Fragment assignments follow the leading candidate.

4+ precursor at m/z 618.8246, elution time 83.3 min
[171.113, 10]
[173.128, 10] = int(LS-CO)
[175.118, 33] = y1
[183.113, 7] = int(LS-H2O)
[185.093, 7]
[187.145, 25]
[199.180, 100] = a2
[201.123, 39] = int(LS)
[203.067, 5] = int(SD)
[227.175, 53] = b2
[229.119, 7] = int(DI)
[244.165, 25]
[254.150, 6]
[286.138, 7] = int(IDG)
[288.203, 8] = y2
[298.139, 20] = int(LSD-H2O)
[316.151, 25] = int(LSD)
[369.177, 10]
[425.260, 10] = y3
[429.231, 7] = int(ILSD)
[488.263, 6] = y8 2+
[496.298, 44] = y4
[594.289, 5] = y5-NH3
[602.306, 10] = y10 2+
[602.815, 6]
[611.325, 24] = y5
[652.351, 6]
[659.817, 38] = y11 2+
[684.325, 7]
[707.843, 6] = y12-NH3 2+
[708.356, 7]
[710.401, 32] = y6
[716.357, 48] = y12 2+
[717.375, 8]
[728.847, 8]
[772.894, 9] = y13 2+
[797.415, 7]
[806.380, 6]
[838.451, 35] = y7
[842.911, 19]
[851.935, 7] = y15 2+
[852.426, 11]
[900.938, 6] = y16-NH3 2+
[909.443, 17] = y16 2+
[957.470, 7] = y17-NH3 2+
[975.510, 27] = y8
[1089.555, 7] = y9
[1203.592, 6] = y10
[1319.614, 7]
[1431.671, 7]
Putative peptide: LILSDIDGTILDNNHQVDAHLR
Confidence in the match: 99%
Modifications: none | Precursor mass error: -3.1 ppm | Intensity explained: 79% | Cleavages seen: 16 of 21 | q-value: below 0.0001

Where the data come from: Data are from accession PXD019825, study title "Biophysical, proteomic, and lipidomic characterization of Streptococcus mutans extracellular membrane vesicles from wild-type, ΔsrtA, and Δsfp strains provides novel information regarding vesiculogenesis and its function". Organism(s): Streptococcus mutans serotype C. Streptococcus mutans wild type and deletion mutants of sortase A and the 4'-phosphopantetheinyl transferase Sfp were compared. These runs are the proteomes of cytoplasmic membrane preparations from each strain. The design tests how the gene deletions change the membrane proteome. Sample conditions: material: cytoplasmic membrane; medium: Terleckyj defined medium; genotype: srtA deletion. Cleaved with trypsin. Data acquired on Q Exactive HF.